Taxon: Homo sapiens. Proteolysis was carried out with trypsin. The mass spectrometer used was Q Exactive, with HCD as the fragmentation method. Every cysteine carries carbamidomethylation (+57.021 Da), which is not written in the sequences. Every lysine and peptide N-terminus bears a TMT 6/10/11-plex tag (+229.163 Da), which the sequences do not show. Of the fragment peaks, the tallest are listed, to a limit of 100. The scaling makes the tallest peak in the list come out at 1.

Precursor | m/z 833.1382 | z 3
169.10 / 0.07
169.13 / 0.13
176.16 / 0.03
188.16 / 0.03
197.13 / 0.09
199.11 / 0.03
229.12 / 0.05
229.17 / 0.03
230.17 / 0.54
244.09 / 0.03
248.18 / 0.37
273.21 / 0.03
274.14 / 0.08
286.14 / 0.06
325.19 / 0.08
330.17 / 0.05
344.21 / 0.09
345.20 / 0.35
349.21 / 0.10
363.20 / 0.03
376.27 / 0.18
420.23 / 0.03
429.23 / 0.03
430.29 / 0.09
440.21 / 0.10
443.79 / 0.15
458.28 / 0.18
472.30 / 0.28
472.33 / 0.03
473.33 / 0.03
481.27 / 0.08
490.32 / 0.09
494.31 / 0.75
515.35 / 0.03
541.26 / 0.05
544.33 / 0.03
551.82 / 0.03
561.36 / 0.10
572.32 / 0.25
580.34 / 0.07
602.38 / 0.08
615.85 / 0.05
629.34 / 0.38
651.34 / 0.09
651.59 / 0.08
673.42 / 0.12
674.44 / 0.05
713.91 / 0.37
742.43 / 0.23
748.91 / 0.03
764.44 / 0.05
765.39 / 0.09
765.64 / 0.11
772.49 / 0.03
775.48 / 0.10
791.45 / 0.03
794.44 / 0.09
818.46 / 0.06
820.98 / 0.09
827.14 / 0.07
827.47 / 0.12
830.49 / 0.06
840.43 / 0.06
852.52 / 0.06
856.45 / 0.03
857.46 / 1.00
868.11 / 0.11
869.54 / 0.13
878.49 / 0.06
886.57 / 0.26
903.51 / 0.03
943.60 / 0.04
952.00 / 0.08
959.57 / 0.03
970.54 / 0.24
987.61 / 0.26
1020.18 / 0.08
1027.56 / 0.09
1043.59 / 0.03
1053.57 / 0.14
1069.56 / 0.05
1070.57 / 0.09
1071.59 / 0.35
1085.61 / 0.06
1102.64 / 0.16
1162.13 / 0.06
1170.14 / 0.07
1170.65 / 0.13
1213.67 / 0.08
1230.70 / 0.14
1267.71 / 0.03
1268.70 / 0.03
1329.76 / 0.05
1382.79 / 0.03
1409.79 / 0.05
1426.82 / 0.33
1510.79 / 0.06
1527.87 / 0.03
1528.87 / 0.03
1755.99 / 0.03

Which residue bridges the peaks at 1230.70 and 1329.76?
Measured gap 99.06 versus residue mass 99.07: a match to valine (V).

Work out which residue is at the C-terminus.
K, lysine.

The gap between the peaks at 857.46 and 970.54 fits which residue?
The gap comes to 113.08. The residue that fits is leucine or isoleucine (L/I), residue mass 113.08.

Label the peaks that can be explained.
PV-CO internal at 169.13; PV internal at 197.13; TP internal at 199.11; ID internal at 229.12; cleaved tag at 230.17; QD internal at 244.09; GID internal at 286.14; PVQ internal at 325.19; DLT internal at 330.17; b1+ at 345.20; y1+ at 376.27; a2+ at 430.29; PVQD internal at 440.21; y6++ at 443.79; b2+ at 458.28; y7++ at 494.31; y2-NH3+ at 515.35; PVQDT internal at 541.26; a3+ at 544.33; y8++ at 551.82; b3+ at 572.32; y3-NH3+ at 602.38; y9++ at 615.85; b4+ at 629.34; y4-NH3+ at 673.42; y11++ at 713.91; b5+ at 742.43; y12++ at 764.44; y5-NH3+ at 772.49; y13++ at 820.98; prec-H2O+++ at 827.14; prec-NH3+++ at 827.47; b6-NH3+ at 840.43; b6+ at 857.46; y6-NH3+ at 869.54; y14++ at 878.49; y6+ at 886.57; b7+ at 970.54; y7+ at 987.61; a8+ at 1043.59; b8-H2O+ at 1053.57; b8+ at 1071.59; y8-NH3+ at 1085.61; y8+ at 1102.64; y9-NH3+ at 1213.67; y9+ at 1230.70; b10+ at 1267.71; b10+ 13C at 1268.70; y10+ at 1329.76; y11-NH3+ at 1409.79; y11+ at 1426.82; b12+ at 1510.79; y12+ at 1527.87; y12+ 13C at 1528.87; y14+ at 1755.99

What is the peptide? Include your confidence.
DLNGIDLTPVQDTPVASRK - 99%

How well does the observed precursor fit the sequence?
The calculated m/z comes out at 833.1391, for an error of -1.0 ppm.

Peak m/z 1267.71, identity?
The peak at m/z 1267.71 is assigned to b10+, which represents the first 10 residues (DLNGIDLTPV), charge 1+.